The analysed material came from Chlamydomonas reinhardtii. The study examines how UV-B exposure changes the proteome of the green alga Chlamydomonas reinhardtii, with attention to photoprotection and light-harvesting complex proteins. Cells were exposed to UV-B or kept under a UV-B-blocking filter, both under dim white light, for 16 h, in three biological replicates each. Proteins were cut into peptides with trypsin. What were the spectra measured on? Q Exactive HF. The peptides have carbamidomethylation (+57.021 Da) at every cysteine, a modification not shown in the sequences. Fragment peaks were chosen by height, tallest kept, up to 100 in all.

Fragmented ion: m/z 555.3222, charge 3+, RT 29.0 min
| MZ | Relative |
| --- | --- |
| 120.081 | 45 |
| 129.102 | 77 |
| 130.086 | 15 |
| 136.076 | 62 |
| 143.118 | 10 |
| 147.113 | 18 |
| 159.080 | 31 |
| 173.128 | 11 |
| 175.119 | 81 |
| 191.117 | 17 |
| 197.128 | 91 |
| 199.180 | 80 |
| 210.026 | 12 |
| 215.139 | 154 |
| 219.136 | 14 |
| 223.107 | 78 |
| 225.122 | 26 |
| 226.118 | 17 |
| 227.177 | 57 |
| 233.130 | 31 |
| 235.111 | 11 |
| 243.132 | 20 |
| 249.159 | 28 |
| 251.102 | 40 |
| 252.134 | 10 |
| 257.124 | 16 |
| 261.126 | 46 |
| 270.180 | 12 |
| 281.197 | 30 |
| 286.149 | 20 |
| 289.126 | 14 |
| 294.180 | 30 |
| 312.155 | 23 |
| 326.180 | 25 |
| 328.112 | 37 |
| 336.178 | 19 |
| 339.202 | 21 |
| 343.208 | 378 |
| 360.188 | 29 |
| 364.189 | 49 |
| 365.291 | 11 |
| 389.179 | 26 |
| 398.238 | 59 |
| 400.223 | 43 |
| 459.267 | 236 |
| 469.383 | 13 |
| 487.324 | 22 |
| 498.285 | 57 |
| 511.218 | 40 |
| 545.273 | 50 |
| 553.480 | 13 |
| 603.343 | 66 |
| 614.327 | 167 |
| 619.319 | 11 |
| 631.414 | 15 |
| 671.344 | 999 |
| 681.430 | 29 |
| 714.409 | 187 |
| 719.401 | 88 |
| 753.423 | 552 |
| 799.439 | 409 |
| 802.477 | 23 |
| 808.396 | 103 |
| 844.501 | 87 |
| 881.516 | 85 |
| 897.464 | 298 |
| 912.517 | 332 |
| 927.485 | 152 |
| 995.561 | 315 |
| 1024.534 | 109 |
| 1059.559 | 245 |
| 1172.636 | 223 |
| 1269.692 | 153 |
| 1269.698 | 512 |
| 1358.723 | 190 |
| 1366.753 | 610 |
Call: ILAPPAGYKPVVDPAR, probability 99%
Chemical formula: C78H126N20O20
Calculated monoisotopic mass: 1662.9457 Da
Error: -0.6 ppm
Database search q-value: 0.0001
Source protein: Uncharacterized protein (CHLRE_12g494100v5, A0A2K3D1T9)
Precursor neutral mass: 1662.945 Da
Residues the ladder does not order: A6-Y8, P10-D13, P14-A15
Peak identities:
| m/z | ion |
|---|---|
| 175.119 | y1 |
| 343.208 | y3 |
| 753.423 | y7 |
| 881.516 | y8 |
| 1172.636 | y11 |
| 1269.692 | y12 |
| 1366.753 | y13 |
| 719.401 | y14++ |
| 227.177 | b2 |
| 326.180 | y3-NH3 |
| 199.180 | a2 |
| 226.118 | internal PAG |
| 312.155 | internal VDP |
| 389.179 | internal PAGY |
| 614.327 | internal PPAGYK |
| 136.076 | immonium Y |